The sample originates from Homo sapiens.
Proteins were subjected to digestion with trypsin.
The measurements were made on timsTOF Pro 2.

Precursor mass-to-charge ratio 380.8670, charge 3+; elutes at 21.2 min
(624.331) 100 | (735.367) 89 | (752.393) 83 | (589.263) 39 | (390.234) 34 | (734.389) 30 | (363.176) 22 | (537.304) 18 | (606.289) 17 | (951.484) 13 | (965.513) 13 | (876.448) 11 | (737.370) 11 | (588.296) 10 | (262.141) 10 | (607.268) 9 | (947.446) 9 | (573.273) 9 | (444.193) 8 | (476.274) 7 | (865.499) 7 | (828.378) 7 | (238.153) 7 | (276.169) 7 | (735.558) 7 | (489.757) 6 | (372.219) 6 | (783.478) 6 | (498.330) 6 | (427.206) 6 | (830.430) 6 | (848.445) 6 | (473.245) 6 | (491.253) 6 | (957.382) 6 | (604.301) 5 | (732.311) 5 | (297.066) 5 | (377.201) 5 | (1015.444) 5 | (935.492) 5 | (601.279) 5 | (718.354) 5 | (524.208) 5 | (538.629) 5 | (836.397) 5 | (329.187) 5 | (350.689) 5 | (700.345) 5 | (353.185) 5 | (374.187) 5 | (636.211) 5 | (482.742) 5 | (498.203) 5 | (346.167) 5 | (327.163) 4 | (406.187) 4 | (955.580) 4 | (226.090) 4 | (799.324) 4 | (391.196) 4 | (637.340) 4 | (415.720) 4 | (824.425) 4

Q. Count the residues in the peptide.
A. 10 residues long.

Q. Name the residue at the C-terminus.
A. Lysine, i.e. K.

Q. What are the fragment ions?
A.
262.141 y2
390.234 y3
537.304 y4
624.331 y5
752.393 y6
604.301 b6
372.219 y3-H2O
734.389 y6-H2O
735.367 y6-NH3
848.445 y7-NH3
935.492 y8-NH3
276.169 int FK
391.196 int FKD

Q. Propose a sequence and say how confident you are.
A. STSIQSFKDK (prob. 99%)

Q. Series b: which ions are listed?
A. b6.

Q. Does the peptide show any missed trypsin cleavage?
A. No cut occurred after K8, so the count is 1.

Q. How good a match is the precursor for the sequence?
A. Theory gives m/z 380.8680; the error is then -2.7 ppm.

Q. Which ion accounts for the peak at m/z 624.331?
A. The signal at m/z 624.331 corresponds to y5, namely the last 5 residues (SFKDK), charge 1+.